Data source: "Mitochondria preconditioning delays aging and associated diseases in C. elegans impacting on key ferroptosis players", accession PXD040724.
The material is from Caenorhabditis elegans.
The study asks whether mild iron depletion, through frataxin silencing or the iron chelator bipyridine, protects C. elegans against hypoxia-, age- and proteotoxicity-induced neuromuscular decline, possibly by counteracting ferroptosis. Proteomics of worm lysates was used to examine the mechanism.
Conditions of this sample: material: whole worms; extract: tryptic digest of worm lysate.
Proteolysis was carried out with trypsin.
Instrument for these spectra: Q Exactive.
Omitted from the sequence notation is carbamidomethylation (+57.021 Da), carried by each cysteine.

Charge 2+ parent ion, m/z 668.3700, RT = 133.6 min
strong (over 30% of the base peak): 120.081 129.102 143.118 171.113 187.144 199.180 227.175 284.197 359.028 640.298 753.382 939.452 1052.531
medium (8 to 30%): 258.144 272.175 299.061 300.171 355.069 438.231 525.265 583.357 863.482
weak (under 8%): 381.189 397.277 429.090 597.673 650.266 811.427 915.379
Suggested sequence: GLIIWIDSYQK [firm]
Explained intensity: 73% | Cleavages seen: 7 of 10 | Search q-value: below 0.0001 | Precursor neutral mass: 1334.725 Da
Peak assignments: 129.102 y1-H2O, 143.118 a2, 171.113 b2, 199.180 LI-CO internal, 227.175 LI internal, 258.144 y2-NH3, 272.175 IW-CO internal, 284.197 b3, 300.171 IW internal, 397.277 b4, 438.231 y3, 525.265 y4, 583.357 b5, 640.298 y5, 753.382 y6, 939.452 y7, 1052.531 y8